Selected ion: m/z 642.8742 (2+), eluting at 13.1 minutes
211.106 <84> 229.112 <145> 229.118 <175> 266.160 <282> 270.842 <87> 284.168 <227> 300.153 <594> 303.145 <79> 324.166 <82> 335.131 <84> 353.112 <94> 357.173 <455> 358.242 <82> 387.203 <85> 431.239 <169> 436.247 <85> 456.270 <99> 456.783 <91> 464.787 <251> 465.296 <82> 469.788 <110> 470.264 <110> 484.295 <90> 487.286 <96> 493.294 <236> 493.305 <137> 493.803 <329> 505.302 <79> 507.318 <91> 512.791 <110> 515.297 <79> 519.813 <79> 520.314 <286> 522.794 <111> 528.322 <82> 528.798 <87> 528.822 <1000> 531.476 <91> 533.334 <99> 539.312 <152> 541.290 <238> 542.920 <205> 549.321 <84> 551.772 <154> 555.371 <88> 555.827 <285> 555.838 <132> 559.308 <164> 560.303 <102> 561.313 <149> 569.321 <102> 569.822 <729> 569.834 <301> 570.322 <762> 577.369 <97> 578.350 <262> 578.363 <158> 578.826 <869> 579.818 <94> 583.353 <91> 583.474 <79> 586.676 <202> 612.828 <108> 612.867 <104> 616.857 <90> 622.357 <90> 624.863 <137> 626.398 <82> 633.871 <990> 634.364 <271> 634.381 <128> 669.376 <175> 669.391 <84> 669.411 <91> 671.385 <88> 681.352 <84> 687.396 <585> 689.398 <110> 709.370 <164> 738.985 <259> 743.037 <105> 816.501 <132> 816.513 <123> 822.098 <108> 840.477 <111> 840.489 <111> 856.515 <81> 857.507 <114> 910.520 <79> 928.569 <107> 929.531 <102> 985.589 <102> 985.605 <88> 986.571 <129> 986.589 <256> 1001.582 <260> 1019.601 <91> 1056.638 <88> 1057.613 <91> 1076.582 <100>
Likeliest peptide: (ac)-SVAGLKKQFHK
P(correct): 99%
Alternative assignments: none
Mods: acetylation on the N-terminus; Theoretical neutral mass: 1283.7350 Da; Explained intensity: 49%; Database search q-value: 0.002; Order not fixed by the main ion series: none
Identified fragments:
284.168  y2
431.239  y3
559.308  y4
687.396  y5
928.569  y7
464.787  y7^2
985.589  y8
493.305  y8^2
1056.638  y9
528.822  y9^2
578.350  y10^2
229.118  b2
300.153  b3
357.173  b4
470.264  b5
1001.582  b9
569.822  b10^2
266.160  y2-H2O
541.290  y4-H2O
456.270  y7-NH3^2
520.314  y9-NH3^2
569.834  y10-NH3^2
211.106  b2-H2O
561.313  b10-NH3^2
633.871  precursor-H2O^2
634.364  precursor-NH3^2
570.322  b10^2 isotope

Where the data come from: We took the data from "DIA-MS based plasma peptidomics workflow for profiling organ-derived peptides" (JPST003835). The sample was obtained from Mus musculus. Conditions of this sample: material: cerebellum; extract: endogenous peptide extract. Prep note: protease digestion skipped. Instrument = timsTOF HT.